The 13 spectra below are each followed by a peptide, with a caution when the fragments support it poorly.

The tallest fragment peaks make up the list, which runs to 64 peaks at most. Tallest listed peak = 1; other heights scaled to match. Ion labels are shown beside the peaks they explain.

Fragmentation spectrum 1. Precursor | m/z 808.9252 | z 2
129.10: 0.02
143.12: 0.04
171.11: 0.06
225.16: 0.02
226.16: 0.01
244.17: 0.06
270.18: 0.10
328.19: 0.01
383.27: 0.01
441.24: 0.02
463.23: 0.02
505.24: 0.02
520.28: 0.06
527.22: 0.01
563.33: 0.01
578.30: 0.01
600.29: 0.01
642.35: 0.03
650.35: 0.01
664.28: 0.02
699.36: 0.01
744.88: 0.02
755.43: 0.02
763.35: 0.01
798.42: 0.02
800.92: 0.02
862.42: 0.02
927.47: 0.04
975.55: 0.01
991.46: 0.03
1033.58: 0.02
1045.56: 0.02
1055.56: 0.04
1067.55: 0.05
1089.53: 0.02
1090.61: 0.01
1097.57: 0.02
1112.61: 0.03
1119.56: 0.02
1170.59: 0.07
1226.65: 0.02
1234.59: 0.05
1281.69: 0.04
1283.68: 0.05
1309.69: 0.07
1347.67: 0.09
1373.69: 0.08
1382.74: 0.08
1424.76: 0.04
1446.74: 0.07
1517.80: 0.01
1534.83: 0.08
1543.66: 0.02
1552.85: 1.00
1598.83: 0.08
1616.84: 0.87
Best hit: no reliable match

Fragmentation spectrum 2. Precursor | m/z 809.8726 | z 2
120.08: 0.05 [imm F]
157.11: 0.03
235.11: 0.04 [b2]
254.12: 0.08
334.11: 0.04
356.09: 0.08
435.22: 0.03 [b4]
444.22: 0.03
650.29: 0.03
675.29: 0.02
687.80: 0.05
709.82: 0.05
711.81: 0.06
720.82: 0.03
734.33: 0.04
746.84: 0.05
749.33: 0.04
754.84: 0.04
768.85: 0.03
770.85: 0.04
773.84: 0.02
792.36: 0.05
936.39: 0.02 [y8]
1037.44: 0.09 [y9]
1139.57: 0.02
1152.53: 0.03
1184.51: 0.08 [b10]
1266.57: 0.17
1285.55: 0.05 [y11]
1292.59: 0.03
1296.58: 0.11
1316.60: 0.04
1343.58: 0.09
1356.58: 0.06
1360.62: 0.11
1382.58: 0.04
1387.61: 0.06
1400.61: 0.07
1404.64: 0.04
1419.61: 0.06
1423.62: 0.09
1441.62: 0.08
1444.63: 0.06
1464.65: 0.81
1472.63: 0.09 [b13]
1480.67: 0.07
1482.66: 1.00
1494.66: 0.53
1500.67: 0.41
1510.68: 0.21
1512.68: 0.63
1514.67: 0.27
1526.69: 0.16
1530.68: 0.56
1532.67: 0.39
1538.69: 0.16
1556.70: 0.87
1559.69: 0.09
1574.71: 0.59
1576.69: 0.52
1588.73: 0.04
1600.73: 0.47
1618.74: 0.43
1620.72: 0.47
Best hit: FSVTFTEENENSSK
How sure: 40%

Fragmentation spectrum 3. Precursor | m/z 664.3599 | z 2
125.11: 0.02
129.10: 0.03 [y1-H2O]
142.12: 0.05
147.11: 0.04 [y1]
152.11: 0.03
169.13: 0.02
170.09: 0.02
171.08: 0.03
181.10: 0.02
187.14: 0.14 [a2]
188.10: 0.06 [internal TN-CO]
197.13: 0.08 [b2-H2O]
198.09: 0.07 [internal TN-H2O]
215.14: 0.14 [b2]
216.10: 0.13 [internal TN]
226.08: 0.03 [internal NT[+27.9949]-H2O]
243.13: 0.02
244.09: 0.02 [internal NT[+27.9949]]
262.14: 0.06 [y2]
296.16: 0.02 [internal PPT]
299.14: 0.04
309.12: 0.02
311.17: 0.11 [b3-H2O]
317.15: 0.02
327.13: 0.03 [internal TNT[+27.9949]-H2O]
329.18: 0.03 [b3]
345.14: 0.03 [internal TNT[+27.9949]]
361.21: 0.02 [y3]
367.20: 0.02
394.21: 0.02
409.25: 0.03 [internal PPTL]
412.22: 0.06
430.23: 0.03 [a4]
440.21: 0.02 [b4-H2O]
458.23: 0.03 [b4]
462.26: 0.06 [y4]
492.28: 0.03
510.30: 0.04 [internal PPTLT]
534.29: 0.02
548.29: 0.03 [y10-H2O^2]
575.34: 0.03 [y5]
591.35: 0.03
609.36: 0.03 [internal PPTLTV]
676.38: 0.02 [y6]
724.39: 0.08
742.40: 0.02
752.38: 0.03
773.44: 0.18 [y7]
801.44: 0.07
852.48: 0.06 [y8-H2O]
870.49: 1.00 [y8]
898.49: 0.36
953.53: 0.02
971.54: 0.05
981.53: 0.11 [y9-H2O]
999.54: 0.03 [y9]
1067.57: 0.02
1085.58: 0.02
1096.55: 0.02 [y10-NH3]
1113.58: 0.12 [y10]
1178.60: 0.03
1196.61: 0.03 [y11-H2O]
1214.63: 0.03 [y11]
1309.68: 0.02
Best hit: LTNT[+27.9949]PPTLTVDK
How sure: 90%

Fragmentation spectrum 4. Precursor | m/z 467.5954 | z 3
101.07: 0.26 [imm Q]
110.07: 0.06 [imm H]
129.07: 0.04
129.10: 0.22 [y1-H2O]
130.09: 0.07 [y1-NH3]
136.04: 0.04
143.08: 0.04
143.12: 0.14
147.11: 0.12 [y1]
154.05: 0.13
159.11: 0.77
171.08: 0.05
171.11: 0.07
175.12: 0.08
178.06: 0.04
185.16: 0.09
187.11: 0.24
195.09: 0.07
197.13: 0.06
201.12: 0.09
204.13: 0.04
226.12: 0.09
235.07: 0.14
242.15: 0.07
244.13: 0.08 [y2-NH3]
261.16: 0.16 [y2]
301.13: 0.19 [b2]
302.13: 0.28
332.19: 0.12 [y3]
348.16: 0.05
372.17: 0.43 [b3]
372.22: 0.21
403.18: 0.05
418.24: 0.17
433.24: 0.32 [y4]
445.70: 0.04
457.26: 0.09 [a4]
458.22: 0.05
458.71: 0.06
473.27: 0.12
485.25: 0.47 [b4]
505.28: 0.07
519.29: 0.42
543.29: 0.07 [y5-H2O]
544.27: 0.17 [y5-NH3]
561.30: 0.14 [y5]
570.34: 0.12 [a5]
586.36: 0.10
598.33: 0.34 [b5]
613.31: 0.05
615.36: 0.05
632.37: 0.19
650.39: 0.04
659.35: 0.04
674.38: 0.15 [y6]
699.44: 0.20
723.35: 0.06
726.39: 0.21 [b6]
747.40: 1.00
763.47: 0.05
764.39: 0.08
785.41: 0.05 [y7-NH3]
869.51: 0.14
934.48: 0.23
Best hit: YHAIIQLQTANK selected as M+1
How sure: 99%

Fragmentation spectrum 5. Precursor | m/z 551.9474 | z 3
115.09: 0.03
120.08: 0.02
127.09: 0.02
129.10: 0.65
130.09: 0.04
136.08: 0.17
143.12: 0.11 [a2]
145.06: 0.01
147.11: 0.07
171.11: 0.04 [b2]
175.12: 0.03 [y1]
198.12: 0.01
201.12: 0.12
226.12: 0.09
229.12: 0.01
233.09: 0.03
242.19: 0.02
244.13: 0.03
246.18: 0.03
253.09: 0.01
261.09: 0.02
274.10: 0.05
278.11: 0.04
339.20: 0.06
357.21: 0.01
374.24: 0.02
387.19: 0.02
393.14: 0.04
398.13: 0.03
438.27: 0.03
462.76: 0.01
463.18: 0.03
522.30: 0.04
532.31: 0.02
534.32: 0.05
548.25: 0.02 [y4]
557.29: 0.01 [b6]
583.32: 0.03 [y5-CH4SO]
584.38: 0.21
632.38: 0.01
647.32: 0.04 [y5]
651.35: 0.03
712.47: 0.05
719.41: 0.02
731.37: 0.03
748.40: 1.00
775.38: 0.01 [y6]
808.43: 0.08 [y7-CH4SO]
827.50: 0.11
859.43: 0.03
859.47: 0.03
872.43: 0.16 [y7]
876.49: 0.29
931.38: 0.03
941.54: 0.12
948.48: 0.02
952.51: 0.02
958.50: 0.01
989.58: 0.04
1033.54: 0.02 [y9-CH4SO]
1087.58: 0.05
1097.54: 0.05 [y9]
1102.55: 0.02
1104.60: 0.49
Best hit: AVSGELPQPQVEM[+15.9949]PR
How sure: 40%

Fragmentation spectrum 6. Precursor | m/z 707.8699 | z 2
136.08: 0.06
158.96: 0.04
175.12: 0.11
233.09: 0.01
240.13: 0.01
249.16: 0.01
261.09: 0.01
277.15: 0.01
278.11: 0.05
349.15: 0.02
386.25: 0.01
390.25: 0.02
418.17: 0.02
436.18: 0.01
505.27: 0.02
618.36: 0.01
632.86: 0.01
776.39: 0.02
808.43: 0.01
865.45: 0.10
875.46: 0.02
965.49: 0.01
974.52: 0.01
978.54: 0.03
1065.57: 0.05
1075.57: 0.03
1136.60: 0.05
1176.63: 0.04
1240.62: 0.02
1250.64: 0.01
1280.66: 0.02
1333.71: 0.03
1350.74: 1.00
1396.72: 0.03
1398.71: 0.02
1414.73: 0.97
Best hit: no peptide assigned

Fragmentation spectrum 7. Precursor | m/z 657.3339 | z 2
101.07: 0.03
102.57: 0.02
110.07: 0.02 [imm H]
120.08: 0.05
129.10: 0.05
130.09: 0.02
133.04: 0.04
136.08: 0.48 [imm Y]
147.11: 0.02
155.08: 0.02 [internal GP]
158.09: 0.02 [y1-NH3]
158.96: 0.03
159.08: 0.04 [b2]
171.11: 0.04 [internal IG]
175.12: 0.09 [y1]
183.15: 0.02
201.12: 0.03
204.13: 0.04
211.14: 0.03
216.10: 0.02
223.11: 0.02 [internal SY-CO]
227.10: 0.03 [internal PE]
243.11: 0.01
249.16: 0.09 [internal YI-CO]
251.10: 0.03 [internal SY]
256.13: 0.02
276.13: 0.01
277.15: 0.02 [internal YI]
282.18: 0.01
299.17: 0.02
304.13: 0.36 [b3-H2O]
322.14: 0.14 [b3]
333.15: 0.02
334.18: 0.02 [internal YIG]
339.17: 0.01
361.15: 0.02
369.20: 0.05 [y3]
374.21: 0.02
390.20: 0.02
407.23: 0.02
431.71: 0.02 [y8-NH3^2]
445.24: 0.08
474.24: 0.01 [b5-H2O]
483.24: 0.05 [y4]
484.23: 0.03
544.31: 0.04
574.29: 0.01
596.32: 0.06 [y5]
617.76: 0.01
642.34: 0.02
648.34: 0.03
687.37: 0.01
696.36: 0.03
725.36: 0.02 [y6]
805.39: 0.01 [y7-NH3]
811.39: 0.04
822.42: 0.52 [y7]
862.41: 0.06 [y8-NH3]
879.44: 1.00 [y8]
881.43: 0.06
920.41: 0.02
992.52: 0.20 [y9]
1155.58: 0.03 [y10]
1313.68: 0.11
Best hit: ASYIGPEINGHR
How sure: 99%

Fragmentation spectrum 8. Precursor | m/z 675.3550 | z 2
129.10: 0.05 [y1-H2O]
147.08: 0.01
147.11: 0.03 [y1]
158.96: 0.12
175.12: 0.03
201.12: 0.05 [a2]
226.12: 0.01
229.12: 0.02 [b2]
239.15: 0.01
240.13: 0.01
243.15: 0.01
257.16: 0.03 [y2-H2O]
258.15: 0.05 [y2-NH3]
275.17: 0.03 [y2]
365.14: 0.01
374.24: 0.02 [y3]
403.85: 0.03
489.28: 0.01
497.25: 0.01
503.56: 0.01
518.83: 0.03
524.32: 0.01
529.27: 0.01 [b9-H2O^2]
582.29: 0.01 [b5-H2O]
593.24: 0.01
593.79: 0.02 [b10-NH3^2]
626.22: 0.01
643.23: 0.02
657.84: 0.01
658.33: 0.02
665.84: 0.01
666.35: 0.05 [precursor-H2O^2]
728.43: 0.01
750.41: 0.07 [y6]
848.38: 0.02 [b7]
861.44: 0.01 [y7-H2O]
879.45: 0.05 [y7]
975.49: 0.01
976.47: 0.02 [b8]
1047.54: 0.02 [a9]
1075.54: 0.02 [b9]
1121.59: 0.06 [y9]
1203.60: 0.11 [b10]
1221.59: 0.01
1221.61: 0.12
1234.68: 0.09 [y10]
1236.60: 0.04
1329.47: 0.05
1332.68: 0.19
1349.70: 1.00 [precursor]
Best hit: DLNKEPEKVQK with a sodium ion in place of a proton (+21.982 Da) (unlocalised)
How sure: 90%

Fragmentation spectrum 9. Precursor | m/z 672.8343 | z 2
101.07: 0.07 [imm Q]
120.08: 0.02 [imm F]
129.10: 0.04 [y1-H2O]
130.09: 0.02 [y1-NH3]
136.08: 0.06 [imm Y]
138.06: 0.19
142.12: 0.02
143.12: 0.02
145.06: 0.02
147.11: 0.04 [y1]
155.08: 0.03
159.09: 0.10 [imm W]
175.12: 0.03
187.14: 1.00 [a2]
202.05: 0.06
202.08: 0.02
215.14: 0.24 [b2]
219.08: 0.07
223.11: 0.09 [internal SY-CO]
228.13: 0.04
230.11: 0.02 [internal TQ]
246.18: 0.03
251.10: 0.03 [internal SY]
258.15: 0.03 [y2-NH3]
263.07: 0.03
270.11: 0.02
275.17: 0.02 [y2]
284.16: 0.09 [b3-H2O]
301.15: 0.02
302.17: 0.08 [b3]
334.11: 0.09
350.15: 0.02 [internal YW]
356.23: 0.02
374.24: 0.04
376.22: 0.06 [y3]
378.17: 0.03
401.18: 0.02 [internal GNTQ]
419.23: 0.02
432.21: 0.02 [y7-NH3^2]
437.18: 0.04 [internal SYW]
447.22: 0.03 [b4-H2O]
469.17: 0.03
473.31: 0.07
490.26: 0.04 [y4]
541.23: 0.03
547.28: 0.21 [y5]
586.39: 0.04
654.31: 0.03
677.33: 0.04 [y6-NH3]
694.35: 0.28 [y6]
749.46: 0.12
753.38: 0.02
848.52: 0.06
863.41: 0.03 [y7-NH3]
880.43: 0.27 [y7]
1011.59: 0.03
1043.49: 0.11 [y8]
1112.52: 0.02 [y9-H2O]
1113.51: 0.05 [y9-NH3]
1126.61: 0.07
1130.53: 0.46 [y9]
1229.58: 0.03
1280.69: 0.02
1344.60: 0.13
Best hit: TISYWFGNTQK
How sure: 99%

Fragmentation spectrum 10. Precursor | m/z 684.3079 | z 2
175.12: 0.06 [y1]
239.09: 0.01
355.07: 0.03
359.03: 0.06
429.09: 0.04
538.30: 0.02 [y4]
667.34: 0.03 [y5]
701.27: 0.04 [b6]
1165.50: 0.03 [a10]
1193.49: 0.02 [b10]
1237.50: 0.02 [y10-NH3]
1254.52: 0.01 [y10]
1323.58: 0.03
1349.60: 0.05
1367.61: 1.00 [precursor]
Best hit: ISAEYDEYTVR, carrying a sodium ion in place of a proton (+21.982 Da) at an undetermined site
How sure: 40%

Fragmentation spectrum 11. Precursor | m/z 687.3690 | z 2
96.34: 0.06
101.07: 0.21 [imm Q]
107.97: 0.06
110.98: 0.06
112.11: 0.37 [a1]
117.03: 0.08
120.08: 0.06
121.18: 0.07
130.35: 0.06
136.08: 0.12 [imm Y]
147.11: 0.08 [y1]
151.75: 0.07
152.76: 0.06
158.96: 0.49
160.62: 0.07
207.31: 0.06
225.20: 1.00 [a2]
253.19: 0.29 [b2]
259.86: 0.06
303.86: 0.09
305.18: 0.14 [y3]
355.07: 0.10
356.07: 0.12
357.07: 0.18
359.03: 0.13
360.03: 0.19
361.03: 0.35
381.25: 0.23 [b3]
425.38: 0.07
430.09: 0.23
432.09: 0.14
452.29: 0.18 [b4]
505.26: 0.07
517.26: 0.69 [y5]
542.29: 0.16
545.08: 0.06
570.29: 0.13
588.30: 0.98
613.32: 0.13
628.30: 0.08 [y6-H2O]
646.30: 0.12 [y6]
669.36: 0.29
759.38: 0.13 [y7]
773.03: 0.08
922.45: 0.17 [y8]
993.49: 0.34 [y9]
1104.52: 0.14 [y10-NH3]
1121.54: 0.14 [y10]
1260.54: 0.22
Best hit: [+26.0157]-LLQAYIEPDTGK
How sure: 85%

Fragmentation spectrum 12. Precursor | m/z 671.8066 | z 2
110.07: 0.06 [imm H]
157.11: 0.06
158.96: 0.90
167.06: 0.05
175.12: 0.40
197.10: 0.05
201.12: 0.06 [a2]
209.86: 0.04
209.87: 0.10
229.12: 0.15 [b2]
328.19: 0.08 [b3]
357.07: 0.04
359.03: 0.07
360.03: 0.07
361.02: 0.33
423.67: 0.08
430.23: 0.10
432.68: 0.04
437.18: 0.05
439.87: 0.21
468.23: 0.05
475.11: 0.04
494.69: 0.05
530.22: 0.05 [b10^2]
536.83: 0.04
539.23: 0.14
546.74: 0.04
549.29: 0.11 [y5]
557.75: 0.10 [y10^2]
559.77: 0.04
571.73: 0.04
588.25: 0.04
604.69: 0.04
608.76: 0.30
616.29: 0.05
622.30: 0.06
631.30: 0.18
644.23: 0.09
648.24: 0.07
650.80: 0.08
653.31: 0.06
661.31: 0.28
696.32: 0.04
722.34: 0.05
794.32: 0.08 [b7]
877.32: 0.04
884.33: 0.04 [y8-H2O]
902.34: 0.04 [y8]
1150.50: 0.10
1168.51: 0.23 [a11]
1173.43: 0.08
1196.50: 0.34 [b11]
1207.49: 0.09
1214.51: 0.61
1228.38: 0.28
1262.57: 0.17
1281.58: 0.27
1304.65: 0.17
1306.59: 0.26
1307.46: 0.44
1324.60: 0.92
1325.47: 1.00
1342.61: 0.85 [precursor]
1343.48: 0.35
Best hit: VEVIAEDHAGHK with a calcium ion in place of two protons (+37.947 Da); the site is not settled
How sure: 35%

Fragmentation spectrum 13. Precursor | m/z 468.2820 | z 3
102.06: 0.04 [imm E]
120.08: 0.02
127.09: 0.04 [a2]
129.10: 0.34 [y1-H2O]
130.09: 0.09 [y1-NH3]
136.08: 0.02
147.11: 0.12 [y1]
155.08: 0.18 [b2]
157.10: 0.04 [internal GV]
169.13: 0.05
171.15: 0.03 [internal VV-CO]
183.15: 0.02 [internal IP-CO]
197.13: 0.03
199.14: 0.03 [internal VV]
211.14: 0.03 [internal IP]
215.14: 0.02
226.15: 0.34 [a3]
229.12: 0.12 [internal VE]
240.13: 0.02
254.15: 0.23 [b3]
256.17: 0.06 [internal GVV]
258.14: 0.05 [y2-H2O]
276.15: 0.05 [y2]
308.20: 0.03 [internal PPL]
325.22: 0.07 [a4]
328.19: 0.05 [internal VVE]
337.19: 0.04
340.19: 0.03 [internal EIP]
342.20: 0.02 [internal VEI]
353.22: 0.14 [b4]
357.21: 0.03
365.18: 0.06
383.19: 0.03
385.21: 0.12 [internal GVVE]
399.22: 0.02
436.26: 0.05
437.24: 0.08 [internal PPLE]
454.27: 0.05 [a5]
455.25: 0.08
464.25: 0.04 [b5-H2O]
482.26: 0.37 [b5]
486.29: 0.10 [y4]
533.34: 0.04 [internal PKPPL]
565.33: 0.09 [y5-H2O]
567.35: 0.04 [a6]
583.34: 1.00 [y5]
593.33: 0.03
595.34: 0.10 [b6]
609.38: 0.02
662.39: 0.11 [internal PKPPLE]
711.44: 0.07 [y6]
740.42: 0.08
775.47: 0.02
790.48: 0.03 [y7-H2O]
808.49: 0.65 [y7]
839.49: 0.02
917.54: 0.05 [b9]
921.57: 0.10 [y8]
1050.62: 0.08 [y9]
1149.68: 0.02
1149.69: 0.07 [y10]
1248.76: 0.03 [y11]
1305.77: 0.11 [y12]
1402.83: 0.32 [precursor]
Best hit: PGVVEIPKPPLEK
How sure: 99%

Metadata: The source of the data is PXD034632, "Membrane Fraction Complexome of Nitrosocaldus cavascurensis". Taxonomy: Candidatus Nitrosocaldus cavascurensis. Enzyme: trypsin. Mass spectrometer used: Q Exactive HF. Charge deconvolution was applied to those fragments whose charge was readable.